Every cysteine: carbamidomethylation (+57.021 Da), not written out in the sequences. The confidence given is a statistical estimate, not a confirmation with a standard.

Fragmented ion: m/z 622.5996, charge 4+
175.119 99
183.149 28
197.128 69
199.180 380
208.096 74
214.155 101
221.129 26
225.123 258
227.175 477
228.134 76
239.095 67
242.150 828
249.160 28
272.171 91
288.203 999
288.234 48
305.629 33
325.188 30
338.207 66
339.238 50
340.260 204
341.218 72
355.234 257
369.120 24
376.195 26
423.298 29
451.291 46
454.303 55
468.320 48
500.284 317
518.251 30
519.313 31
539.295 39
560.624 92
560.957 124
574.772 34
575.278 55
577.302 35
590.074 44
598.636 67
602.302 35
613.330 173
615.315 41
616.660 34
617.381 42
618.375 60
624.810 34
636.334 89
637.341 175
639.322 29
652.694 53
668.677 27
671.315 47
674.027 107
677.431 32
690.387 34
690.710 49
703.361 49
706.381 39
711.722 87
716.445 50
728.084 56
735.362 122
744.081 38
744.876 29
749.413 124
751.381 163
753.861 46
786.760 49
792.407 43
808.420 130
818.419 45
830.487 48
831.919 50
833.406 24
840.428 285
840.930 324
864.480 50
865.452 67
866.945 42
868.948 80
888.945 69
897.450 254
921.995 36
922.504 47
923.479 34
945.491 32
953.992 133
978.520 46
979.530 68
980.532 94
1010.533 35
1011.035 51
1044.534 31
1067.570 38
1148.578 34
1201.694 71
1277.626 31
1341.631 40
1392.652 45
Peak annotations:
175.12: y1
288.20: y2
500.28: y4
637.34: y5
751.38: y6
376.20: y6++
978.52: y8
1341.63: y11
671.32: y11++
735.36: y12++
840.43: y14++
560.62: y14+++
897.45: y15++
598.64: y15+++
953.99: y16++
636.33: y16+++
1010.53: y17++
674.03: y17+++
711.72: y18+++
749.41: y19+++
242.15: b2
355.23: b3
468.32: b4
1148.58: y10-CH4SO
1277.63: y11-CH4SO
639.32: y11-CH4SO++
703.36: y12-CH4SO++
808.42: y14-CH4SO++
831.92: y14-NH3++
865.45: y15-CH4SO++
888.95: y15-NH3++
922.00: y16-CH4SO++
945.49: y16-NH3++
225.12: b2-NH3
338.21: b3-NH3
451.29: b4-NH3
214.16: a2
199.18: LL-CO internal
227.18: LL internal
228.13: LN internal
325.19: LNP internal
339.24: PLK internal
340.26: LLL internal
341.22: LLN internal
454.30: LLLN internal
615.32: PLKEM(ox) internal
560.96: y14+++ 13C
840.93: y14++ 13C
922.50: y16-CH4SO++ 13C
1011.04: y17++ 13C
Putative peptide: LQLLLLNPLKEM(ox)SNINHPDIR [very strong]
Molecular formula: C110H187N31O32S | Theoretical neutral mass: 2486.3679 Da | Error: +0.6 ppm | Intensity explained: 76% | Bonds covered: 14 of 20 | Neutral mass: 2486.369 Da | Stretches of unproven order: L1-Q2, P8-L9, E11-S13, N14-I15, P18-D19

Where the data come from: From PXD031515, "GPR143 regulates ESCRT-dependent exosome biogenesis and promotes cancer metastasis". Material from Homo sapiens was analysed. The study asks how the atypical GPCR GPR143 controls ESCRT-dependent exosome biogenesis and exosome cargo in cancer cells. Proteins from either purified exosomes or GPR143-FLAG immunoprecipitates were separated by SDS gel, sliced and analysed by LC-MS/MS. The runs appear to compare GPR143-overexpressing samples (O) with vector controls (V), two samples each cut into nine gel slices. Which instrument? Q Exactive.